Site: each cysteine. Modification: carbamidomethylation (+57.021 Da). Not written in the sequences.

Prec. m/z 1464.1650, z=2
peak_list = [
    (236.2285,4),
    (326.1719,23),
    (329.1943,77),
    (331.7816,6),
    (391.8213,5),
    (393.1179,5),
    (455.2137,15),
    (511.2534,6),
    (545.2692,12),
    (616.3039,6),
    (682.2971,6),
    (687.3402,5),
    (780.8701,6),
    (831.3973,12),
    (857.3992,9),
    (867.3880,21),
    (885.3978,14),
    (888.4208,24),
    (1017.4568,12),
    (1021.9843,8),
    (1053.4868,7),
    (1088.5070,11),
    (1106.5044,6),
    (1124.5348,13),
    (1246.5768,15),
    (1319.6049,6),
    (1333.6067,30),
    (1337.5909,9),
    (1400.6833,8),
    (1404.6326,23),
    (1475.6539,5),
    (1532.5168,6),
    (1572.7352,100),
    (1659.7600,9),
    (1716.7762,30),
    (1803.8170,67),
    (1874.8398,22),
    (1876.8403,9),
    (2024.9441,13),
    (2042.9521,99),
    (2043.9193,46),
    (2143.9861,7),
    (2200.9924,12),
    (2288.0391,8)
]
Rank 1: GGAPLDESGTPAASGSPAASGTAEGGSAATDGPR
Certainty: 99%
Lower-ranked matches: n/a
Chemical formula: C117H187N37O51; Precursor mass error: -0.8 ppm; Source protein: RNA helicase (cshA, A0ABY3Z3Z7); Position in protein: 426-459; Taxon: Streptomyces rimosus; Measured neutral mass: 2926.315 Da; Residues the ladder does not order: G1-D6, P11-A12, G21-T22, G26-S27, T30-D31, G32-R34
Peak identities:
326.1719 → internal PLD
329.1943 → y(3)
455.2137 → internal PLDE
511.2534 → b(6)
545.2692 → y(5)
616.3039 → y(6)
687.3402 → y(7)
831.3973 → y(9)
857.3992 → a(10)
867.3880 → b(10)-H2O
885.3978 → b(10)
888.4208 → y(10)
1017.4568 → y(11)
1021.9843 → y(24)^2+
1053.4868 → b(12)
1088.5070 → y(12)
1106.5044 → b(13)-H2O
1124.5348 → b(13)
1246.5768 → y(14)
1333.6067 → y(15)
1337.5909 → b(16)-H2O
1404.6326 → y(16)
1475.6539 → y(17)
1572.7352 → y(18)
1659.7600 → y(19)
1716.7762 → y(20)
1803.8170 → y(21)
1874.8398 → y(22)
2024.9441 → y(24)-H2O
2042.9521 → y(24)
2143.9861 → y(25)
2200.9924 → y(26)
2288.0391 → y(27)

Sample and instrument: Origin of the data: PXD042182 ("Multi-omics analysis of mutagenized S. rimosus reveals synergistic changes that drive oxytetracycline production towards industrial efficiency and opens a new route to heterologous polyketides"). The sample was prepared from Streptomyces rimosus subsp. rimosus. Experimental condition: material: cells. Proteins were cut into peptides with trypsin. Which instrument? Q Exactive HF. Charge deconvolution was applied to those fragments whose charge was readable.